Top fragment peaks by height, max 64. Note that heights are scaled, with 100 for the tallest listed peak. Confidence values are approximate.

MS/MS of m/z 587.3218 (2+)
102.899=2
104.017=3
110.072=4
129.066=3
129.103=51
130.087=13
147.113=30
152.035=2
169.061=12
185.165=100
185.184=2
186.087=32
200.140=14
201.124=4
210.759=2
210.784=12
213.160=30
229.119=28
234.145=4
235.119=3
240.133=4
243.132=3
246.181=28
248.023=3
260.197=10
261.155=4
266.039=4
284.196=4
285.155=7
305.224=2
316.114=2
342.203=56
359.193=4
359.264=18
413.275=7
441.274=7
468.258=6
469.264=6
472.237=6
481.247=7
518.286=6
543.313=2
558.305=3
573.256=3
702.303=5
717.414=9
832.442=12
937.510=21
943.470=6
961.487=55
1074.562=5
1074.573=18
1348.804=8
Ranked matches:
1. VIEDAKEEIK (high)
Molecular formula: C51H88N12O19; Intensity explained: 62%; Bond coverage: 7 of 9; Protein: Pyruvate dehydrogenase E1 component subunit alpha (pdhA, P21881); Protein's organism: Bacillus subtilis; Residues whose order the peaks leave open: A5-K6
Peak annotations:
mz,ion
147.113,y1
260.197,y2
518.286,y4
717.414,y6
832.442,y7
961.487,y8
481.247,y8^2
1074.573,y9
213.160,b2
342.203,b3
129.103,y1-18
130.087,y1-17
943.470,y8-18
472.237,y8-18^2
185.165,a2
200.140,int. AK
243.132,int. IE
316.114,int. EDA

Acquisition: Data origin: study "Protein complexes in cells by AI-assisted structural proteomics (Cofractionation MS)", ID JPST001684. The sample was sourced from Bacillus subtilis subsp. subtilis str. 168. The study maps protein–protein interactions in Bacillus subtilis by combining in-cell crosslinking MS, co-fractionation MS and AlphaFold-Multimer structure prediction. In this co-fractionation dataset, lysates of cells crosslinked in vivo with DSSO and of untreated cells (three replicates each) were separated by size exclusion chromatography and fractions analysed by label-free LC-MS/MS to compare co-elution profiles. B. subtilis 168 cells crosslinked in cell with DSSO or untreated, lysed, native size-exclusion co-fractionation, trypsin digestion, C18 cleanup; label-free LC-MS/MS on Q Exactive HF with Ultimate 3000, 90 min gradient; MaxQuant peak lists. Conditions of this sample: strain: 168. Digestion enzyme: trypsin.